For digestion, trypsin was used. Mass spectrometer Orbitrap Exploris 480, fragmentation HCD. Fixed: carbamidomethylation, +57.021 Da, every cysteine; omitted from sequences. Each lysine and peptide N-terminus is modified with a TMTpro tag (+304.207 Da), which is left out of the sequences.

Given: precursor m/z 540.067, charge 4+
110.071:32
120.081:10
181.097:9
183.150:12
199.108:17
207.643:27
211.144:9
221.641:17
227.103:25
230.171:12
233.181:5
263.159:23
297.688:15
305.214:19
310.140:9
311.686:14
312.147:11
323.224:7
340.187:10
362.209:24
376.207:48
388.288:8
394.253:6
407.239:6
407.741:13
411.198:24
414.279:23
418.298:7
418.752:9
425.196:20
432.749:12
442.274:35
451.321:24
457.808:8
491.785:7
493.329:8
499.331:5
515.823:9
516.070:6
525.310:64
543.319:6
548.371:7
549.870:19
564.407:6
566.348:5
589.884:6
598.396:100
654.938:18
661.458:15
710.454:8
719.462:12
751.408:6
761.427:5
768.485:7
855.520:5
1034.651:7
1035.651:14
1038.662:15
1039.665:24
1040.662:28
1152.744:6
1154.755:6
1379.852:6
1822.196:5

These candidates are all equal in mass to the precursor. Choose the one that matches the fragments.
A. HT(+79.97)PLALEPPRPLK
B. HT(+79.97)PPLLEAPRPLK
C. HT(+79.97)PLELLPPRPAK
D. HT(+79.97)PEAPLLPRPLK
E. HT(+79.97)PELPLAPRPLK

(E)

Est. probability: 99%
Annotated peaks:
* 451.321 = y1
* 564.407 = y2
* 661.458 = y3
* 457.808 = y5 2+
* 493.329 = y6 2+
* 549.870 = y7 2+
* 598.396 = y8 2+
* 654.938 = y9 2+
* 719.462 = y10 2+
* 442.274 = b1
* 221.641 = b1 2+
* 312.147 = b2 2+
* 425.196 = b4 2+
* 589.884 = y8-NH3 2+
* 710.454 = y10-H2O 2+
* 525.310 = b2-H3PO4
* 263.159 = b2-H3PO4 2+
* 311.686 = b3-H3PO4 2+
* 751.408 = b4-H3PO4
* 376.207 = b4-H3PO4 2+
* 432.749 = b5-H3PO4 2+
* 414.279 = a1
* 183.150 = int. LP-CO
* 199.108 = int. PE-CO
* 211.144 = int. LP
* 227.103 = int. PE
* 340.187 = int. PEL
* 110.071 = H immonium
* 305.214 = intact tag